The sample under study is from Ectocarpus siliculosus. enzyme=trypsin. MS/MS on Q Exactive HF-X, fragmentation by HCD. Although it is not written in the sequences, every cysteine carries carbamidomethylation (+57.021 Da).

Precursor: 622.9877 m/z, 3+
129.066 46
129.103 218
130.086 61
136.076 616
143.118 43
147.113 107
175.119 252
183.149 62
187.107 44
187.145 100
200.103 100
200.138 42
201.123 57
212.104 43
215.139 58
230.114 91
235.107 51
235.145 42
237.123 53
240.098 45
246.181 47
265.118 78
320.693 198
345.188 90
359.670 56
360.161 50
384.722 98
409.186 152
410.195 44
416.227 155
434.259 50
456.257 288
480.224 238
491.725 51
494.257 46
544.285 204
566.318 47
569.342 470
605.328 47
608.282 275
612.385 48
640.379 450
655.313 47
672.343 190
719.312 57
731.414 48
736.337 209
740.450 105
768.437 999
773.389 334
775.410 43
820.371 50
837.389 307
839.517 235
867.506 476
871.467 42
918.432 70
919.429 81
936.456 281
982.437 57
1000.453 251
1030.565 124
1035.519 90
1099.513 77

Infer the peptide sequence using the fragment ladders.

The precursor has m/z 622.9877 and charge 3+, which gives a neutral mass of 1865.941 Da.

Stepping through the y ions from the C-terminus, beginning from water plus a proton (19.018):
y1 175.119: +156.101 = R
y3 409.186: +234.067 = a gap (could be M(+15.99) + S, in either order)
y4 480.224: +71.038 = A
y5 608.282: +128.058 = Q
y6 736.337: +128.055 = Q
y7 837.389: +101.052 = T
y8 1000.453: +163.064 = Y
y9 1099.513: +99.060 = V
Step from the final y ion to the whole peptide (MH+): 767.44 = unidentified residues

b ladder as read from the N-terminus, with a proton (1.007) as the base:
b? 456.257: +455.250 = unidentified residues
b? 569.342: +113.085 = L/I
b? 640.379: +71.037 = A
b? 768.437: +128.058 = Q
b? 867.506: +99.069 = V
b? 1030.565: +163.059 = Y

What the steps support is (455.250 Da)LAQVYTQQA(234.067 Da)R; they leave the rest open. L = Leu or Ile.

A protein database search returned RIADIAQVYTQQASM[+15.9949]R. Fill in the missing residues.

Gap 455.250 -> RIAD (455.249)
Gap 234.067 -> SM[+15.9949] (234.067)
Its calculated mass is 1865.942 Da, and the precursor gives 1865.941.

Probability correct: 0.99
Annotation:
ion	m/z
imm Y	136.076
y1	175.119
AQ internal	200.103
TQ-H2O internal	212.104
TQ internal	230.114
YT-CO internal	237.123
YT internal	265.118
b6++	320.693
y3-CH4SO	345.188
y6-H2O++	359.670
y6-NH3++	360.161
b7++	384.722
y3	409.186
y7-H2O++	410.195
y4-CH4SO	416.227
b8++	434.259
b4	456.257
y4	480.224
y8-H2O++	491.725
y5-CH4SO	544.285
b10++	566.318
b5	569.342
y5	608.282
a6	612.385
b6	640.379
y6-CH4SO	672.343
y6-NH3	719.312
y6	736.337
b7	768.437
y7-CH4SO	773.389
y7-NH3	820.371
y7	837.389
b8	867.506
y8-CH4SO	936.456
y8-H2O	982.437
y8	1000.453
b9	1030.565
y9-CH4SO	1035.519
y9	1099.513